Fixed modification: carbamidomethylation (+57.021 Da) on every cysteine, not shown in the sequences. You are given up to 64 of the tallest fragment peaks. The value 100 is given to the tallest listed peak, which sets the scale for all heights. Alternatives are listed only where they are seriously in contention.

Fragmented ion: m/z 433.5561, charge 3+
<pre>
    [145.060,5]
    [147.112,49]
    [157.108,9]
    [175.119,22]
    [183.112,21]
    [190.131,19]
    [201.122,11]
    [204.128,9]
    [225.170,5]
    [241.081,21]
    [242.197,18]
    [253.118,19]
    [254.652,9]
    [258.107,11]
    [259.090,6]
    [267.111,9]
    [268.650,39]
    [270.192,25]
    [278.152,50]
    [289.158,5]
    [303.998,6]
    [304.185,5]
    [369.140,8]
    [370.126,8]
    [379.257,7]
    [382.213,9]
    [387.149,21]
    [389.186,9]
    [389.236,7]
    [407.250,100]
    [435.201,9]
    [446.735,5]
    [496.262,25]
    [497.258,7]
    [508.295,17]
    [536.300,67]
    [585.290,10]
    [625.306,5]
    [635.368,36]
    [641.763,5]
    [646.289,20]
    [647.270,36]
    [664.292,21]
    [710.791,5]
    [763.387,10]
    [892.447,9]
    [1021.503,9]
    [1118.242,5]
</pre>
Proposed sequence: RIHEVQEEMK
Reliability: 99%
Elemental formula: C54H91N17O18S; Bonds covered: 8 of 9; Taxon: Homo sapiens
Fragment annotation:
<pre>
    [145.060,5] [n/a]
    [147.112,49] [y1]
    [157.108,9] [n/a]
    [175.119,22] [n/a]
    [183.112,21] [n/a]
    [190.131,19] [n/a]
    [201.122,11] [n/a]
    [204.128,9] [b3(2+)]
    [225.170,5] [n/a]
    [241.081,21] [internal EE-H2O]
    [242.197,18] [a2]
    [253.118,19] [n/a]
    [254.652,9] [n/a]
    [258.107,11] [internal QE]
    [259.090,6] [internal EE]
    [267.111,9] [n/a]
    [268.650,39] [b4(2+)]
    [270.192,25] [b2]
    [278.152,50] [y2]
    [289.158,5] [n/a]
    [303.998,6] [n/a]
    [304.185,5] [n/a]
    [369.140,8] [internal QEE-H2O]
    [370.126,8] [n/a]
    [379.257,7] [a3]
    [382.213,9] [b6(2+)]
    [387.149,21] [internal QEE]
    [389.186,9] [y3-H2O]
    [389.236,7] [b3-H2O]
    [407.250,100] [b3]
    [435.201,9] [n/a]
    [446.735,5] [b7(2+)]
    [496.262,25] [n/a]
    [497.258,7] [n/a]
    [508.295,17] [n/a]
    [536.300,67] [n/a]
    [585.290,10] [n/a]
    [625.306,5] [n/a]
    [635.368,36] [n/a]
    [641.763,5] [n/a]
    [646.289,20] [y5-H2O]
    [647.270,36] [y5-NH3]
    [664.292,21] [y5]
    [710.791,5] [n/a]
    [763.387,10] [n/a]
    [892.447,9] [n/a]
    [1021.503,9] [b8]
    [1118.242,5] [n/a]
</pre>

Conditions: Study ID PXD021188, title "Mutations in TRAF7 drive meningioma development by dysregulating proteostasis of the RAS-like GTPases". In terms of species, the sample is from Homo sapiens. Recorded for this sample: material: primary meningeal cells; extract: tryptic digest, total proteome. The proteins had been digested by trypsin. MS instrument: Q Exactive HF.